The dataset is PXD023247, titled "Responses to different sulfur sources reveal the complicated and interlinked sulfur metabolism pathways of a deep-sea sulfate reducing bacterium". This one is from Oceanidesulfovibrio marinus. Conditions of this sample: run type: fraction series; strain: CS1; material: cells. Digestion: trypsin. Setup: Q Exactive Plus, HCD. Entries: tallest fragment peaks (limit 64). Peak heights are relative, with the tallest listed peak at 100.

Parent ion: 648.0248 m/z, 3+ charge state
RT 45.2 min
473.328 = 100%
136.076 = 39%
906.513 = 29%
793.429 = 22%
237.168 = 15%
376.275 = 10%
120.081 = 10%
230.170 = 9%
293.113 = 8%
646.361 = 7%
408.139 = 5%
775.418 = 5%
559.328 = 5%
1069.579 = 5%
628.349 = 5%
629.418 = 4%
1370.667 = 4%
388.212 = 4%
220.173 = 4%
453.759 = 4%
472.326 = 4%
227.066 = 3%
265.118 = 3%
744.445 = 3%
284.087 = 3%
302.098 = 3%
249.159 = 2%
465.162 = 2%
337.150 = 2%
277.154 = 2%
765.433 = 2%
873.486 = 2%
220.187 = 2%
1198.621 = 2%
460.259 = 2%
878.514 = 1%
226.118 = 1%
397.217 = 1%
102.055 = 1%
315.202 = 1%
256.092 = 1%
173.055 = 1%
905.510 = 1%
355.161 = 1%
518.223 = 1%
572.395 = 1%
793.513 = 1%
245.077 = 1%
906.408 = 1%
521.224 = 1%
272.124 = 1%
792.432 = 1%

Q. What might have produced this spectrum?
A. [+229.1629]-TEVSFLYEDGVPK[+229.1629] [0.99]

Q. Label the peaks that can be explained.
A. imm. E 102.06, imm. F 120.08, imm. Y 136.08, int. DG 173.06, int. ED-H2O 227.07, whole tag 230.17, y2++ 237.17, int. ED 245.08, int. LY-CO 249.16, int. YE-CO 265.12, int. DGV 272.12, int. LY 277.15, int. EDG-H2O 284.09, int. YE 293.11, int. EDG 302.10, y1 376.28, int. YED 408.14, b2 460.26, int. YEDG 465.16, y2 473.33, int. LYED 521.22, b3 559.33, y3 572.40, b4-H2O 628.35, y4 629.42, b4 646.36, y5 744.45, a5 765.43, b5-H2O 775.42, b5 793.43, y6 873.49, a6 878.51, b6 906.51, b7 1069.58, b8 1198.62, b10 1370.67

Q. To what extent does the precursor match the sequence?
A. By calculation the m/z is 648.0240, which means an error of +1.3 ppm.

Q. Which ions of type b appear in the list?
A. b2, b3, b4, b5, b6, b7, b8 and b10.

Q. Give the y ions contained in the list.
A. y1, y2, y3, y4, y5 and y6.